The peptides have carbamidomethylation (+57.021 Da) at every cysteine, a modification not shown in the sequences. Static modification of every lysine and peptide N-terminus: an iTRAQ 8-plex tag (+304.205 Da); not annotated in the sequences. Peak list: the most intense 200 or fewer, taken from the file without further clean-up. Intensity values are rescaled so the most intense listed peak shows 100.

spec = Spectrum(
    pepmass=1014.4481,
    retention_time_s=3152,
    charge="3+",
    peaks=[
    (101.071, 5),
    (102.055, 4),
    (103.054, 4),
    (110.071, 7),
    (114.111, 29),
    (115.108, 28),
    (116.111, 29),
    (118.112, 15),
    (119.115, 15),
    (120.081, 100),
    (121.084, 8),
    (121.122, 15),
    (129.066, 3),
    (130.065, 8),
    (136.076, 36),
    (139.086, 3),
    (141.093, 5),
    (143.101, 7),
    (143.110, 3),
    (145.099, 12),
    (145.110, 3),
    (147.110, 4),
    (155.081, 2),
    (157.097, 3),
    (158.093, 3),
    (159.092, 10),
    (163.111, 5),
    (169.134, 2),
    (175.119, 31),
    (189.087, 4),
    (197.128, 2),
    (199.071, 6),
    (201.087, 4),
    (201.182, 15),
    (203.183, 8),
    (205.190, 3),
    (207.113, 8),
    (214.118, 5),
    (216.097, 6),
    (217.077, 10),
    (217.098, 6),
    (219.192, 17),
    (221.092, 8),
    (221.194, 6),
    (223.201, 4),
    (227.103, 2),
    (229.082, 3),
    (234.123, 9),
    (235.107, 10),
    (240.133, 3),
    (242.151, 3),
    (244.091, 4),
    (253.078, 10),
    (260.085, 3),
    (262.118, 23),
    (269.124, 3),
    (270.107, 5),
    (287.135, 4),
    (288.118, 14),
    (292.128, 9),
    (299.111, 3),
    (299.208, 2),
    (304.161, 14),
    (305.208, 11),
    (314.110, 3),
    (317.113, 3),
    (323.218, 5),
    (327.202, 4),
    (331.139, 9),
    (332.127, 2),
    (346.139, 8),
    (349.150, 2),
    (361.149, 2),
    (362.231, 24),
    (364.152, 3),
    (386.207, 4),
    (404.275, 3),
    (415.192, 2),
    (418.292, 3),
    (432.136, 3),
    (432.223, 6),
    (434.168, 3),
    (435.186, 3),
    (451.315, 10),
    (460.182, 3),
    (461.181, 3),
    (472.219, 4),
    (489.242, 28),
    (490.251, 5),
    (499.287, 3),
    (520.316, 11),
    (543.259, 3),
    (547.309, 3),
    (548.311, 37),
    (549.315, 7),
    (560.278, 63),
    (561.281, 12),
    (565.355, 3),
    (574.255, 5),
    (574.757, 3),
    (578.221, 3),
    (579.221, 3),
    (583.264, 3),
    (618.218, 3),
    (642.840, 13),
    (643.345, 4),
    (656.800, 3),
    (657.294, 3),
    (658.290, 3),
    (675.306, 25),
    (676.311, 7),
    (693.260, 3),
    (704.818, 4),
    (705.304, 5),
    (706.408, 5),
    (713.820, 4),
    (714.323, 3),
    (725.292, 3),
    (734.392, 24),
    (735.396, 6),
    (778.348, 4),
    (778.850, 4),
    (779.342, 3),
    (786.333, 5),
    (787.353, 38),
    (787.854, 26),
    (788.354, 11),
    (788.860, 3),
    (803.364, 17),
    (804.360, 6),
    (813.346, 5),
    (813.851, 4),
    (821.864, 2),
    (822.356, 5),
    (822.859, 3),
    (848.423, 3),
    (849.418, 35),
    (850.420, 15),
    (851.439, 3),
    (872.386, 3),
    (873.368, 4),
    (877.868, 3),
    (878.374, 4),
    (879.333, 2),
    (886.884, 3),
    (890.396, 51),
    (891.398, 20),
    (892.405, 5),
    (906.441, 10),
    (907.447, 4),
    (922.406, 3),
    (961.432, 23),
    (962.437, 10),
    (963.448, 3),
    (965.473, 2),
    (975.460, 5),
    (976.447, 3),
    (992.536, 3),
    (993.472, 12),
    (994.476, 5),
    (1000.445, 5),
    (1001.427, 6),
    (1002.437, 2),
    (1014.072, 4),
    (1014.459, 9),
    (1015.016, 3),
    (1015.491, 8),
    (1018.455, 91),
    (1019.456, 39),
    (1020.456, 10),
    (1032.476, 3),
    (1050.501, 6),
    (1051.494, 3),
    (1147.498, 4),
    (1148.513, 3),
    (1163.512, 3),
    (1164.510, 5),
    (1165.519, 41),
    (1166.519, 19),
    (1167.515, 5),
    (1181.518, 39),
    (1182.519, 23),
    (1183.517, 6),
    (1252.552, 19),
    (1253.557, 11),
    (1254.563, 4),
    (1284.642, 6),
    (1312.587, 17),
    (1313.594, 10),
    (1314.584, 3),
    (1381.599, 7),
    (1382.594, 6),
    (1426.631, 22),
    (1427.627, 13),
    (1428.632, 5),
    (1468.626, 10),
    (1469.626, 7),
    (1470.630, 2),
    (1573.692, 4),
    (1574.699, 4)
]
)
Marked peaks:
  175.12 y1
  304.16 y2
  432.22 y3
  489.24 y4
  560.28 y5
  675.31 y6
  803.36 y7
  890.40 y8
  961.43 y9
  1018.46 y10
  1181.52 y11
  1252.55 y12
  1381.60 y13
  1468.63 y14
  362.23 b1
  548.31 b2
  734.39 b3
  849.42 b4
  906.44 b5
  993.47 b6
  1050.50 b7
  1165.52 b8
  1312.59 b9
  1426.63 b10
  1573.69 b11
  158.09 y1-17
  287.14 y2-17
  415.19 y3-17
  472.22 y4-17
  657.29 y6-18
  786.33 y7-17
  872.39 y8-18
  873.37 y8-17
  1000.45 y10-18
  1001.43 y10-17
  1163.51 y11-18
  975.46 b6-18
  1032.48 b7-18
  520.32 a2
  965.47 a6
  129.07 internal-GA
  201.09 internal-EA
  207.11 internal-FS-28
  216.10 internal-SQ
  217.10 internal-FS-18
  221.09 internal-YG
  234.12 internal-FN-28
  235.11 internal-FS
  244.09 internal-QD
  260.09 internal-DGS
  262.12 internal-FN
  270.11 internal-SEA-18
  288.12 internal-SEA
  292.13 internal-AYG
  331.14 internal-NFS-18
  346.14 internal-FSE-18
  349.15 internal-NFS
  364.15 internal-FSE
  434.17 internal-GDFN
  435.19 internal-FSEA
  101.07 immonium Q
  102.06 immonium E
  136.08 immonium Y
  159.09 immonium W
  114.11 reporter ion
  115.11 reporter ion
  116.11 reporter ion
  118.11 reporter ion
  119.12 reporter ion
  121.12 reporter ion
  549.32 b2 M+1
  561.28 y5 M+1
  676.31 y6 M+1
  735.40 b3 M+1
  850.42 b4 M+1
  891.40 y8 M+1
  892.41 y8 M+2
  907.45 b5 M+1
  962.44 y9 M+1
  963.45 y9 M+2
  994.48 b6 M+1
  1002.44 y10-17 M+1
  1019.46 y10 M+1
  1020.46 y10 M+2
  1166.52 b8 M+1
  1167.52 b8 M+2
  1182.52 y11 M+1
  1183.52 y11 M+2
  1253.56 y12 M+1
  1254.56 y12 M+2
  1313.59 b9 M+1
  1382.59 y13 M+1
  1427.63 b10 M+1
  1428.63 b10 M+2
  1469.63 y14 M+1
  1470.63 y14 M+2
  1574.70 b11 M+1
Best candidate: GWWDGSGDFNFSEAYGASQDAGQER - firm
PTMs: only the fixed ones
Precursor error: +1.9 ppm
Protein match: Secernin-2 (C7M84_016702, A0A423U9E6)
Position in protein: 87-111
Organism: Penaeus vannamei
Precursor neutral mass: 3040.322 Da
Stretches of unproven order: none

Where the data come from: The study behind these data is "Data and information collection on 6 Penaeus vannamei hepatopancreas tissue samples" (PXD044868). Sample: Penaeus vannamei. Cleaved with trypsin. MS used: Q Exactive HF.